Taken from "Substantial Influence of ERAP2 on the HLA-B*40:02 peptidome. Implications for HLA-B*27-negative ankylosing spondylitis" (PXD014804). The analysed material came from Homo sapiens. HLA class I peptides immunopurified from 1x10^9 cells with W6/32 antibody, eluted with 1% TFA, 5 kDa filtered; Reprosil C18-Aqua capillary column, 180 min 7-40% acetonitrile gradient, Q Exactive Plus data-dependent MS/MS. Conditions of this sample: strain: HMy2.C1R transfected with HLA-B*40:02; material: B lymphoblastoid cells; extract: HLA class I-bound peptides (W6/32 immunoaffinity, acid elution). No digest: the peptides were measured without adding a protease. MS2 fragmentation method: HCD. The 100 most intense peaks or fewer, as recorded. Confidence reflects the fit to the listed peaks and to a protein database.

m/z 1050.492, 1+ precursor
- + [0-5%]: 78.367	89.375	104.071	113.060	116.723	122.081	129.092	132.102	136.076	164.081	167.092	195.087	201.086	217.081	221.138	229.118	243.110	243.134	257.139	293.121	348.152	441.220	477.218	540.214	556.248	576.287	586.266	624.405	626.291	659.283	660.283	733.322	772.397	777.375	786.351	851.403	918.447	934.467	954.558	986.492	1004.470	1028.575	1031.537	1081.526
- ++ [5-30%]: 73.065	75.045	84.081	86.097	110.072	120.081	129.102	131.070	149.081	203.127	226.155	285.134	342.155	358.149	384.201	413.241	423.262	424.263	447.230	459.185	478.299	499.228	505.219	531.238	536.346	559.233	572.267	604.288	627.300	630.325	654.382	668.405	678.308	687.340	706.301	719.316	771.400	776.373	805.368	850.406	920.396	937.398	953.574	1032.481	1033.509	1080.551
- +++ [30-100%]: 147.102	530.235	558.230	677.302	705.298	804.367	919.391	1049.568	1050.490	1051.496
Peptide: AEYGHFVDI
Conf.: high
Mods: none
Formula: C49H67N11O15
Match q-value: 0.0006
Organism: Homo sapiens
Annotated peaks:
* 132.10 = y1+
* 630.33 = y5+
* 687.34 = y6+
* 850.41 = y7+
* 201.09 = b2+
* 558.23 = b5+
* 705.30 = b6+
* 804.37 = b7+
* 919.39 = b8+
* 229.12 = y2-H2O+
* 540.21 = b5-H2O+
* 786.35 = b7-H2O+
* 530.24 = a5+
* 677.30 = a6+
* 776.37 = a7+
* 1032.48 = precursor-H2O+
* 1050.49 = precursor+
* 342.16 = internal GHF
* 358.15 = internal YGH
* 384.20 = internal HFV
* 441.22 = internal GHFV
* 499.23 = internal HFVD
* 505.22 = internal YGHF
* 86.10 = L/I immonium
* 110.07 = H immonium
* 120.08 = F immonium
* 136.08 = Y immonium
* 531.24 = a5+ iso1
* 559.23 = b5+ iso1
* 678.31 = a6+ iso1
* 706.30 = b6+ iso1
* 777.38 = a7+ iso1
* 805.37 = b7+ iso1
* 851.40 = y7+ iso1
* 920.40 = b8+ iso1
* 1051.50 = precursor+ iso1